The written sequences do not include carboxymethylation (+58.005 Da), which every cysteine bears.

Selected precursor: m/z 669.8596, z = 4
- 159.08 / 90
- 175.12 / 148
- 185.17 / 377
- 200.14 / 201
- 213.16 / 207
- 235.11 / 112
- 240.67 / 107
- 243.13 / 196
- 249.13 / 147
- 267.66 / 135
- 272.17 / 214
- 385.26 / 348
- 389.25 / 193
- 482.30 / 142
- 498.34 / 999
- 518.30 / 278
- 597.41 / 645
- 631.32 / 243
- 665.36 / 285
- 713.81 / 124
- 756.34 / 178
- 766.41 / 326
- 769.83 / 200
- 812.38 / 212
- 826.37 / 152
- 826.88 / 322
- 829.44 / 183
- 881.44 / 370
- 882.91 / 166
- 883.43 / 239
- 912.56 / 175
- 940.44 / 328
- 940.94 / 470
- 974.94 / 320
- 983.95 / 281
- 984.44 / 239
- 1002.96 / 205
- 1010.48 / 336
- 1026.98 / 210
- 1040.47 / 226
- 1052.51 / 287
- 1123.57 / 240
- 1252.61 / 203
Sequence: VISTVTNNIQQIIEIEDTFETLR [firm, 99%]
Modified residues: none; Formula: C117H194N30O41; Calculated monoisotopic mass: 2675.4018 Da; Error: +2.8 ppm; Share of listed intensity explained: 30%; Cleavages seen: 11 of 22; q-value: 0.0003; Precursor neutral mass: 2675.409 Da; Residues the ladder does not order: V1-I2, S3-N8, I9-I13, T21-L22
Ions assigned: 185.17 a2, 881.44 y7, 1010.48 y8, 766.41 y6, 665.36 y5, 518.30 y4, 1123.57 y9, 213.16 b2, 1252.61 y10, 389.25 y3, 829.44 b8, 175.12 y1, 482.30 b5-H2O

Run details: The sample analysed here came from Sus scrofa. The sample: material: vocal fold; treatment: decellularized. Protease used: trypsin. Instrument for these spectra: Orbitrap Fusion.